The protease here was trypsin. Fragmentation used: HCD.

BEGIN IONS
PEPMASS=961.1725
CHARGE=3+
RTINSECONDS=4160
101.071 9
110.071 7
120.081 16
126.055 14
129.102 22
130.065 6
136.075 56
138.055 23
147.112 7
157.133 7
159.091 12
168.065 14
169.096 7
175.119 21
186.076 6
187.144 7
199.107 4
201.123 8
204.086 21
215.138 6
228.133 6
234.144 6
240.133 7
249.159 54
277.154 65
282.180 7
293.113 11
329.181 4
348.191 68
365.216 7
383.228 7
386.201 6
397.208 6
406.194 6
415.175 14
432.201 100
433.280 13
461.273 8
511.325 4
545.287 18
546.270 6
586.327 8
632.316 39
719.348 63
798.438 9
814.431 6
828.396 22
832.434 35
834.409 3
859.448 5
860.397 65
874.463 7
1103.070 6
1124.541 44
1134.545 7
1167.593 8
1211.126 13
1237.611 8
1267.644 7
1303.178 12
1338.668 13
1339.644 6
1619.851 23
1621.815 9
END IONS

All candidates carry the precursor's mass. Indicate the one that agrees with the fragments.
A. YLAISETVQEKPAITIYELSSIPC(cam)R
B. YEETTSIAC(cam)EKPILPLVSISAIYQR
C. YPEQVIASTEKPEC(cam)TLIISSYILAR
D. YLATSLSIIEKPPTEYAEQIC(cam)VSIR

Chosen: A (YLAISETVQEKPAITIYELSSIPC(cam)R). How many b and y ions does each candidate match? 19 for A, 2 for B, 1 for C and 5 for D.

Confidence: secure, 99%
Interpreted peaks: [(101.07, "imm(Q)"), (136.08, "imm(Y)"), (169.10, "int PA"), (175.12, "y1"), (187.14, "int IT-CO"), (201.12, "int IS"), (215.14, "int IT"), (228.13, "int VQ"), (249.16, "a2"), (277.15, "b2"), (282.18, "int PAI"), (293.11, "int YE"), (329.18, "int TVQ"), (348.19, "b3"), (383.23, "int PAIT"), (386.20, "int QEK"), (406.19, "int IYE"), (415.18, "y3-NH3"), (432.20, "y3"), (433.28, "a4"), (461.27, "b4"), (545.29, "y4"), (632.32, "y5"), (719.35, "y6"), (814.43, "y7-H2O"), (832.43, "y7"), (859.45, "b8-H2O"), (874.46, "y15(2+)"), (1103.07, "y19(2+)"), (1124.54, "y9"), (1167.59, "y20(2+)"), (1211.13, "y21(2+)"), (1237.61, "y10"), (1267.64, "y22(2+)"), (1303.18, "y23(2+)"), (1338.67, "y11"), (1619.85, "y14")]